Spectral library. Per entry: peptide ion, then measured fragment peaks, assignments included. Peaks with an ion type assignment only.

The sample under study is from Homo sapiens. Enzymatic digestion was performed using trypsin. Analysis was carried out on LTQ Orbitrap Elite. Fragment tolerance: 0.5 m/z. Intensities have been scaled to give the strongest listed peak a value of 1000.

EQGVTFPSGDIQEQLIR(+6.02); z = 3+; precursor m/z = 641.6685
240.00,63 b(2)-18
294.16,260 y(2)
407.31,125 y(3)
414.10,90 b(4)
535.40,246 y(4)
566.34,348 b(11)^2+
630.35,338 b(12)^2+
631.76,1000 y(11)^2+
662.34,353 b(6)
695.98,148 y(12)-18^2+
705.09,352 y(12)^2+
746.60,159 y(13)-18^2+
755.68,545 y(13)^2+
759.27,247 b(7) or b(14)^2+
792.58,447 y(6)
815.41,513 b(15)^2+
833.72,164 y(15)^2+
872.31,439 b(16)^2+
1018.49,156 b(10)
1019.67,102 b(10) isotope
Confidence: 99%

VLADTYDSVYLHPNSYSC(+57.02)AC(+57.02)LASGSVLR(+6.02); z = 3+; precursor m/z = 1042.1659
520.20,91 y(10)^2+ or y(5)-17
624.34,127 y(6)
689.51,72 b(12)^2+
695.42,192 y(7)
778.30,62 b(7)
808.50,81 y(8)
874.62,284 y(16)^2+
1081.25,423 y(19)^2+
1174.29,286 y(21)^2+
1215.64,116 b(21)^2+
1232.07,444 y(22)^2+
1286.57,84 y(12)
1294.78,74 b(23)^2+
1313.37,434 y(23)^2+
1363.95,312 y(24)^2+
1377.48,63 b(12)
1421.08,328 y(25)^2+
1457.10,1000 y(26)^2+
Confidence: 98%

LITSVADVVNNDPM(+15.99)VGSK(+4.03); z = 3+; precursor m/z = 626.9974
221.29,40 y(2)-17
227.08,112 b(2)
295.25,115 y(3)
310.22,61 b(3)-18
320.00,72 y(6)^2+
328.30,47 b(3)
394.34,104 y(4)
449.89,144 b(9)^2+
482.44,185 y(9)-18^2+
491.53,263 y(9)^2+
540.93,243 y(10)^2+
638.44,443 y(6)
683.56,204 y(13)^2+
700.45,223 b(7)
753.61,183 y(7)
771.45,162 a(8)
781.47,245 b(8)-18
799.50,233 b(8)
827.24,1000 y(16)^2+
865.01,115 b(17)^2+
867.59,265 y(8)
898.64,82 b(9)
981.55,188 y(9)
1012.67,44 b(10)
1241.86,67 b(12)
Confidence: 99%